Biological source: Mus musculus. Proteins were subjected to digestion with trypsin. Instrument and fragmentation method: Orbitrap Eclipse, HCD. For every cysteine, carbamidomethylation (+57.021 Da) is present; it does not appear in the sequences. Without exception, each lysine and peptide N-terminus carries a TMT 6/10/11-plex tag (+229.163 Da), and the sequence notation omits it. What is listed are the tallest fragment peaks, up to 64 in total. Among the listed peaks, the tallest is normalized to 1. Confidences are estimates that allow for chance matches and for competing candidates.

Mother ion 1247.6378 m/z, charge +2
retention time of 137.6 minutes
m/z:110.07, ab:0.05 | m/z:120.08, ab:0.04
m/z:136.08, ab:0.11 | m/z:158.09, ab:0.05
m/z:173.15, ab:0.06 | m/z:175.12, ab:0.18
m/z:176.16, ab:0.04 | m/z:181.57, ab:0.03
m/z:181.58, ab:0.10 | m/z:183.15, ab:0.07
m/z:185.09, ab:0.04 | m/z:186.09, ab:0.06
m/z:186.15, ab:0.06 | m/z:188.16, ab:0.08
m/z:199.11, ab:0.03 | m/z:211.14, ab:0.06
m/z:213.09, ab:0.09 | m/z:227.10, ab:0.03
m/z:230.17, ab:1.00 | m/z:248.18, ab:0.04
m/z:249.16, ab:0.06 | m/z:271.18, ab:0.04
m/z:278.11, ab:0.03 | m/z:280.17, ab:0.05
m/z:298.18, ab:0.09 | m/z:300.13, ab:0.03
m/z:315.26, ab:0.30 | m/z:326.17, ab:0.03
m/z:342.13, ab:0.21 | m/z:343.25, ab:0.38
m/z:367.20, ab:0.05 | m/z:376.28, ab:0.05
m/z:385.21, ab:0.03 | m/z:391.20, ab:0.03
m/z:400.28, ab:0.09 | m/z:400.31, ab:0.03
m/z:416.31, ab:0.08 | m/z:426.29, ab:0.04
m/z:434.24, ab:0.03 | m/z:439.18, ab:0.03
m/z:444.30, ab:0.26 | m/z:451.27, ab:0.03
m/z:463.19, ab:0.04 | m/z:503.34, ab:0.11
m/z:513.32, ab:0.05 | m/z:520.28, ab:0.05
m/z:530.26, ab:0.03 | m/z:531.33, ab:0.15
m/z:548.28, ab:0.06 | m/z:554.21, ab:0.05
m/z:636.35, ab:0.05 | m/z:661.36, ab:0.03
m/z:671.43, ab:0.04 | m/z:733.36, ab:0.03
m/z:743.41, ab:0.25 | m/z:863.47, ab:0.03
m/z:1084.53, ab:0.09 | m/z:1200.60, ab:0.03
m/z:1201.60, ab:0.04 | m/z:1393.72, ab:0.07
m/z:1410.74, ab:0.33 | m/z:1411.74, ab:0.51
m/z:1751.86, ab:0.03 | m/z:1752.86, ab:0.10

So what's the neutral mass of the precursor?
First m/z − 1.00728, then × 2: 2493.261 Da.

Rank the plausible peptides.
{"LTSPDPEDPLSSYINANYIR": 0.99}

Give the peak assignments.
* 175.12 = y_1
* 451.27 = y_3
* 636.35 = y_5
* 863.47 = y_7
* 1200.60 = y_10
* 1410.74 = y_12
* 1751.86 = y_15
* 343.25 = b_1
* 444.30 = b_2
* 531.33 = b_3
* 743.41 = b_5
* 1084.53 = b_8
* 158.09 = y_1-17
* 271.18 = y_2-17
* 434.24 = y_3-17
* 548.28 = y_4-17
* 733.36 = y_6-17
* 426.29 = b_2-18
* 513.32 = b_3-18
* 315.26 = a_1
* 416.31 = a_2
* 503.34 = a_3
* 183.15 = internal PL-28
* 185.09 = internal SP
* 186.09 = internal NA
* 199.11 = internal PE-28
* 211.14 = internal PL
* 213.09 = internal PD
* 227.10 = internal PE
* 278.11 = internal NY
* 280.17 = internal PLS-18
* 298.18 = internal PLS
* 300.13 = internal NAN
* 326.17 = internal DPL
* 342.13 = internal DPE
* 385.21 = internal PLSS
* 391.20 = internal YIN
* 439.18 = internal PDPE
* 463.19 = internal NANY
* 554.21 = internal PDPED
* 661.36 = internal PLSSYI
* 136.08 = Y immonium
* 230.17 = tag ion
* 1201.60 = y_10 M+1
* 1411.74 = y_12 M+1

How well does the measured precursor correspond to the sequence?
The m/z should be 1247.6368 in theory, so the error is +0.8 ppm.

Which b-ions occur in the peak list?
b1, b2, b3, b5 and b8.